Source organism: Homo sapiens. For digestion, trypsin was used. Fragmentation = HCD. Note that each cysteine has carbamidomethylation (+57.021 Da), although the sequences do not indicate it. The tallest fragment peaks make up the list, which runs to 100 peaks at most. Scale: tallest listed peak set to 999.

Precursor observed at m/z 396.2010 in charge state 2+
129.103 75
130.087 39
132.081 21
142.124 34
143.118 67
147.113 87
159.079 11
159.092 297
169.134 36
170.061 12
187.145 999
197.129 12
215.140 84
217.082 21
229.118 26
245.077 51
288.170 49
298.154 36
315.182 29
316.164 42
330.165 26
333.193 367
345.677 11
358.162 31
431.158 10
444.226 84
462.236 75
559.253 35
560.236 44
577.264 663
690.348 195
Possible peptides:
#1 TLDEWK: 0.99
PTMs: none
Chemical formula: C36H54N8O12
Calculated monoisotopic mass: 790.3861 Da
Error: +1.7 ppm
Matched intensity: 93%
Precursor neutral mass: 790.387 Da
Annotation:
  129.103 y_1-H2O
  130.087 y_1-NH3
  147.113 y_1
  159.092 imm(W)
  187.145 a_2
  197.129 b_2-H2O
  215.140 b_2
  217.082 internal-DE-CO
  229.118 internal-LD
  245.077 internal-DE
  315.182 y_2-H2O
  316.164 y_2-NH3
  330.165 b_3
  333.193 y_2
  345.677 y_5 2+
  358.162 internal-LDE
  431.158 internal-DEW
  444.226 y_3-H2O
  462.236 y_3
  559.253 y_4-H2O
  560.236 y_4-NH3
  577.264 y_4
  690.348 y_5